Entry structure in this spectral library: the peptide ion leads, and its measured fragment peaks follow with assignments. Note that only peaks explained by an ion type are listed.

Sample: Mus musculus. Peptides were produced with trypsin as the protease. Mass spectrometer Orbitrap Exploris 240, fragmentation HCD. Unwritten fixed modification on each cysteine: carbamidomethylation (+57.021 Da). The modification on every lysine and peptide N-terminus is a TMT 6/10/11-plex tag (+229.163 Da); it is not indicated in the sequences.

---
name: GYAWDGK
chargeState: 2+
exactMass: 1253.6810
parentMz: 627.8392
ions:
  136.074: 100  # immonium Y
  159.090: 53  # immonium W
  230.166: 825  # intact tag
  259.192: 82  # a1
  287.187: 276  # b1
  376.270: 195  # y1
  422.254: 311  # a2
  433.291: 1000  # y2
  450.248: 459  # b2
  493.290: 184  # a3
  521.284: 528  # b3
  548.316: 295  # y3
  618.832: 26  # prec-H2O++
  679.365: 189  # a4
  707.359: 188  # b4
  734.391: 342  # y4
  805.428: 244  # y5
  822.385: 867  # b5
  879.406: 75  # b6
  968.487: 126  # y6
Reliability: high

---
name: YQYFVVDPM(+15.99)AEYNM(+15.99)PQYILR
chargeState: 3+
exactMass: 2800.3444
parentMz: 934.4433
ions:
  120.079: 330  # immonium F
  136.074: 246  # immonium Y
  158.090: 32  # y1-NH3
  175.116: 253  # y1
  201.084: 39  # AE internal
  219.076: 44  # M(+15.99)A internal
  226.115: 134  # PQ internal
  230.166: 230  # intact tag
  245.092: 372  # PM(+15.99) internal
  271.172: 39  # y2-NH3
  278.109: 53  # YN internal
  288.198: 148  # y2
  316.127: 141  # PM(+15.99)A internal
  348.117: 39  # M(+15.99)AE internal
  360.117: 64  # DPM(+15.99) internal
  365.233: 57  # a1
  389.176: 114  # PQY internal
  393.227: 166  # b1
  401.281: 104  # y3
  431.152: 45  # DPM(+15.99)A internal
  445.168: 118  # PM(+15.99)AE internal
  493.289: 62  # a2
  502.258: 53  # PQYI internal
  521.284: 572  # b2
  564.341: 130  # y4
  656.350: 186  # a3
  684.344: 786  # b3
  692.396: 42  # y5
  772.421: 69  # y6-NH3
  789.448: 784  # y6
  803.415: 218  # a4
  831.409: 1000  # b4
  872.483: 180  # y7-CH4SO
  902.482: 117  # a5
  930.476: 730  # b5
  936.482: 63  # y7
  986.524: 306  # y8-CH4SO
  1001.548: 39  # a6
  1029.543: 268  # b6
  1050.523: 87  # y8
  1144.568: 855  # b7
  1149.585: 395  # y9-CH4SO
  1213.582: 61  # y9
  1278.624: 183  # y10-CH4SO
  1342.622: 35  # y10
  1349.661: 255  # y11-CH4SO
  1413.656: 40  # y11
Reliability: high

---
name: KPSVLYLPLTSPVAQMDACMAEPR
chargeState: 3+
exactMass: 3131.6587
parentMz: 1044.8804
ions:
  136.074: 202  # immonium Y
  175.116: 91  # y1
  183.146: 181  # LP-CO internal
  185.089: 63  # PS internal
  211.141: 192  # LP internal
  230.166: 354  # intact tag
  272.167: 529  # y2
  294.176: 124  # PLT-H2O internal
  294.212: 64  # b1++
  312.186: 71  # PLT internal
  435.787: 346  # b4++
  492.329: 965  # b5++
  559.423: 103  # a1
  573.859: 1000  # b6++
  587.418: 509  # b1
  630.402: 467  # b7++
  630.902: 468  # b7++ M+1
  834.346: 347  # y7
  842.578: 68  # a4
  870.568: 214  # b4
  949.369: 124  # y8
  983.647: 385  # b5
  1080.408: 82  # y9
  1118.715: 70  # a6
  1119.720: 84  # a6 M+1
  1146.708: 370  # b6
  1208.469: 75  # y10
  1231.799: 77  # a7
  1259.790: 324  # b7
  1279.501: 155  # y11
  1280.497: 169  # y11 M+1
  1361.555: 61  # y12-NH3
  1475.617: 248  # y13
  1476.620: 277  # y13 M+1
  1562.643: 90  # y14
  1563.656: 106  # y14 M+1
  1663.700: 65  # y15
  1664.696: 103  # y15 M+1
  1873.818: 85  # y17
  1874.835: 129  # y17 M+1
Reliability: high